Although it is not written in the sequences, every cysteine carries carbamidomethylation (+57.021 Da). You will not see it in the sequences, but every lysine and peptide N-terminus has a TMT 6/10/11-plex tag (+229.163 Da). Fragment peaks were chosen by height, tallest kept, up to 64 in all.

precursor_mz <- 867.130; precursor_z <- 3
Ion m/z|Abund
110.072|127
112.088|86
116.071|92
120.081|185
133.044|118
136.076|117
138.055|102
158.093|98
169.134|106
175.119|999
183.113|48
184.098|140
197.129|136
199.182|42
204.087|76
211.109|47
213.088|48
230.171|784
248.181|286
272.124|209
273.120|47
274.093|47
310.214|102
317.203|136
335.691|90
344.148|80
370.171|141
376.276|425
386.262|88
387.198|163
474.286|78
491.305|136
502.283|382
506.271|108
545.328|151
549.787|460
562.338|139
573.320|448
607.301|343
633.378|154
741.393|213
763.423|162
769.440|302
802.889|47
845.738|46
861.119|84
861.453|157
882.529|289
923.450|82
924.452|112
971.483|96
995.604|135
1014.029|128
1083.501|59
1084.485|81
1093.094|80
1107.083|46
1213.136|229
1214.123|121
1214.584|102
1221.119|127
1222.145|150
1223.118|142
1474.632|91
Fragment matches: 175.119 is y1 +R | 387.198 is y3 +PD | 741.393 is y7 | 506.271 is y9++ +NR | 549.787 is y10++ +S | 607.301 is y11++ +D | 802.889 is y14++ +IYD | 1014.029 is y18++ | 317.203 is b1 +S | 502.283 is b3 +GQ | 573.320 is b4 +A | 769.440 is b6 +PV | 882.529 is b7 +L | 995.604 is b8 +I | 1107.083 is b19++ | 1213.136 is b21++ +PD | 158.093 is y1-NH3 | 273.120 is y2-NH3 | 370.171 is y3-NH3 | 474.286 is a3 | 545.328 is a4 | 861.119 is p-H2O+++ | 861.453 is p-NH3+++ | 169.134 is int PV-CO | 197.129 is int PV | 213.088 is int PD | 310.214 is int PVL | 112.088 is immonium R-NH3 | 136.076 is immonium Y | 230.171 is cleaved tag
Match: SGQAPVLIIYDDSNRPSGIPDR [99%]
Modifications: only the fixed ones
Molecular formula: C110[13C]4H184N31[15N]O37
Monoisotopic mass: 2598.3605 Da
Explained intensity: 62%
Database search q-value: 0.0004
Protein's organism: Felis catus
Observed mass: 2598.368 Da
Order not shown by the fragments: G2-Q3, P5-V6, I9-D11, N14-R15, P16-I19, P20-D21

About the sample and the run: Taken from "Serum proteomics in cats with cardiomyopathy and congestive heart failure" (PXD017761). Biological source: Felis catus. Sample details: material: serum. Digest: trypsin. Instrument = Q Exactive.